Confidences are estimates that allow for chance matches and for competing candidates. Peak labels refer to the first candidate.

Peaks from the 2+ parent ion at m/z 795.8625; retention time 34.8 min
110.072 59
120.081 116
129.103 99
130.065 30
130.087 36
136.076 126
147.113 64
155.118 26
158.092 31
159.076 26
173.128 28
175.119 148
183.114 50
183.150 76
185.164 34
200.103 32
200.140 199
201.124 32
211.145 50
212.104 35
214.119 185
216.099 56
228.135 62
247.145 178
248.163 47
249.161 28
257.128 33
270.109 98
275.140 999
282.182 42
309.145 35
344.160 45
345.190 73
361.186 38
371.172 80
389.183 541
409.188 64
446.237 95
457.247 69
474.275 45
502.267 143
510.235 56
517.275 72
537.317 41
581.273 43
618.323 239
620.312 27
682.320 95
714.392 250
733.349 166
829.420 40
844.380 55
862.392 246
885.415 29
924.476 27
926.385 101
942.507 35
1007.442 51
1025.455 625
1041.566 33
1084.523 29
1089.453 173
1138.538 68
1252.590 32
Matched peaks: {"y1 +R": 175.119, "y3 +SM(ox)": 409.188, "y4 +T": 510.235, "y5 +A": 581.273, "y6 +T": 682.320, "y8 +ED": 926.385, "y9 +Y": 1089.453, "b2 +(fo)-FV": 275.140, "b3 +N": 389.183, "b4 +I": 502.267, "y1-NH3": 158.092, "y3-CH4SO": 345.190, "y4-CH4SO": 446.237, "y5-CH4SO": 517.275, "y6-CH4SO": 618.323, "y7-CH4SO": 733.349, "y8-CH4SO": 862.392, "y9-CH4SO": 1025.455, "y10-CH4SO": 1138.538, "y11-CH4SO": 1252.590, "b2-H2O": 257.128, "b3-H2O": 371.172, "a2": 247.145, "a3": 361.186, "a4": 474.275, "int. NI-CO": 200.140, "int. VN": 214.119, "int. NI": 228.135, "immonium F": 120.081, "immonium Y": 136.076}
Putative peptide: (fo)-FVNIYEDTATSM(ox)R, high, 85%
Formula: C68H103N17O25S
Calculated mass: 1589.7032 Da
Precursor error: +4.6 ppm
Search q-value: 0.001
Measured neutral mass: 1589.710 Da
Order taken from the database: F1-V2, E6-D7, S11-M12

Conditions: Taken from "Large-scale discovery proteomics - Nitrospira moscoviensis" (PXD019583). This one is from Nitrospira moscoviensis. Recorded for this sample: strain: M-1; genome: NZ_CP011801.1; material: cells; medium: NOB mineral salts medium with nitrite; setting: membrane bioreactor, steady state; extract: membrane protein fraction (DDM solubilised). Proteins were digested with trypsin. MS used: Q Exactive.